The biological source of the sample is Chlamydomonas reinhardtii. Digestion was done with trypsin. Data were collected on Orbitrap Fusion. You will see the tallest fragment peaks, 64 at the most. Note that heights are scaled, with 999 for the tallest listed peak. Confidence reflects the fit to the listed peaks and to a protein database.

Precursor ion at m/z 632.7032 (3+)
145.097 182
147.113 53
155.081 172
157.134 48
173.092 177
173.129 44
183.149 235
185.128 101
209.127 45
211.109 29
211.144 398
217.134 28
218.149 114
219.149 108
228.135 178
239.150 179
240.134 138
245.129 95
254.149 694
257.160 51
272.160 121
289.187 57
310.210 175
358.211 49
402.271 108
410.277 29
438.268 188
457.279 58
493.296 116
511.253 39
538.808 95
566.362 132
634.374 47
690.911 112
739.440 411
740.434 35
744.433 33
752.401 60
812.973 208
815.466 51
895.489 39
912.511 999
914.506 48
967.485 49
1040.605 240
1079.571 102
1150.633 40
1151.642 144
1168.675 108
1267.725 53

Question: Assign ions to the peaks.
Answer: 912.511 y9 | 254.149 b3-H2O | 739.440 y14++ | 211.144 internal PL | 1040.605 y10 | 183.149 internal PL-CO | 812.973 y15++ | 438.268 internal PLVQ | 145.097 y3++ | 228.135 internal VQ | 173.092 b2 | 310.210 internal PLV | 155.081 b2-H2O | 1151.642 y11-NH3 | 566.362 internal PLVQK | 272.160 b3 | 218.149 y2 | 690.911 y13++ | 1168.675 y11 | 402.271 y4 | 185.128 internal AL | 245.129 internal FP | 457.279 internal VFPL | 289.187 y3 | 147.113 y1 | 1267.725 y12 | 815.466 y8 | 257.160 internal QK | 358.211 internal FPL | 157.134 internal AL-CO | 634.374 y12++ | 511.253 internal PALND | 895.489 y9-NH3 | 744.433 y7 | 410.277 internal KPAL | 217.134 internal FP-CO

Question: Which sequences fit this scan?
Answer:
- ATVFPLVQKPALNDLAAK, 0.99

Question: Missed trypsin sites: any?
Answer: Zero.

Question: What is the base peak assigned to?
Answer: Identity of m/z 912.511: y9 - the last 9 residues (PALNDLAAK), charge 1+.

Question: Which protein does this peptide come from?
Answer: Glycine--tRNA ligase (CHLRE_05g233800v5, A0A2K3DRT1), residues 576 to 593.